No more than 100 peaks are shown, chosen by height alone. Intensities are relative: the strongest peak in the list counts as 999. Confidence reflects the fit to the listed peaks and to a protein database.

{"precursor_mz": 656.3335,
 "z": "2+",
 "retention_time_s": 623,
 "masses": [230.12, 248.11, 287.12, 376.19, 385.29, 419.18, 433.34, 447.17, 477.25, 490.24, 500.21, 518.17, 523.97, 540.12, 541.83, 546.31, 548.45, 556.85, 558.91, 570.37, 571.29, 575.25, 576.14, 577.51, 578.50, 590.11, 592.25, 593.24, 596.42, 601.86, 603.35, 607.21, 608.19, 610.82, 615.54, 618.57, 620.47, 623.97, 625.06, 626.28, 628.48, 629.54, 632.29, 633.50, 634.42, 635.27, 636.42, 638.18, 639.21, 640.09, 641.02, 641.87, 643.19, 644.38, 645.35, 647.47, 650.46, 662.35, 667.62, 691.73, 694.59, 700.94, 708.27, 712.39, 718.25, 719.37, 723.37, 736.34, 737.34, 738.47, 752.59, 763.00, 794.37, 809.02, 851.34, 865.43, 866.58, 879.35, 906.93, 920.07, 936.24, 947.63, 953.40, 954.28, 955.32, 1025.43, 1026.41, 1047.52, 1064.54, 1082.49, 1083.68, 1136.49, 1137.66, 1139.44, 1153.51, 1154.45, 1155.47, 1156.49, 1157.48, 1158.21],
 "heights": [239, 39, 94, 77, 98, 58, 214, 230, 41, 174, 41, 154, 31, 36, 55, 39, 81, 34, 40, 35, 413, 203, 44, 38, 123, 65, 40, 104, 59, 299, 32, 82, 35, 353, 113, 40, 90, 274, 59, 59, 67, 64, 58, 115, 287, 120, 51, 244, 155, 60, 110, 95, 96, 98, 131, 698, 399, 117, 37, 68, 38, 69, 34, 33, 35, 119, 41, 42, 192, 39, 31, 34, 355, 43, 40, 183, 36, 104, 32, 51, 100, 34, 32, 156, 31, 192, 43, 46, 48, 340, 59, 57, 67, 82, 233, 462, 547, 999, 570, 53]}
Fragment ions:
376.19	y1 +K(+229.16)
593.24	y3 +C(+57.02)G
650.46	y4 +G
737.34	y5 +S
794.37	y6 +G
865.43	y7 +A
1025.43	y8 +C(+57.02)
287.12	b1 +(+229.16)-G
447.17	b2 +C(+57.02)
518.17	b3 +A
662.35	b5 +GS
879.35	b7 +GC(+57.02)
936.24	b8 +G
632.29	y4-18
500.21	b3-18
419.18	a2
490.24	a3
851.34	a7
433.34	y2 or y7^2+
575.25	b4 or y3-18
719.37	b6 or y5-18
647.47	parent-18^2+
738.47	y5 isotope
866.58	y7 isotope
1026.41	y8 isotope
Sequences that fit:
  (+229.16)-GC(+57.02)AGSGC(+57.02)GK(+229.16) [99%]
Elemental formula: C46[13C]8H92N14[15N]2O17S2
Calculated mass: 1310.6477 Da
Mass error: +3.6 ppm
Explained intensity: 31%
Backbone bonds with an ion: 8 of 8
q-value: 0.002
Protein: Collagen alpha-1(IV) chain (COL4A1, P02462)
Protein positions: 30-38
Protein's organism: Homo sapiens
Precursor neutral mass: 1310.652 Da
Order taken from the database: none

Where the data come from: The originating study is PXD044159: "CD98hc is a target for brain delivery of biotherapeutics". The sample was prepared from Homo sapiens. The peptides result from digestion with trypsin. Tandem mass spectra were obtained on Orbitrap Fusion by means of CID fragmentation. Fragment tolerance: 0.5 m/z.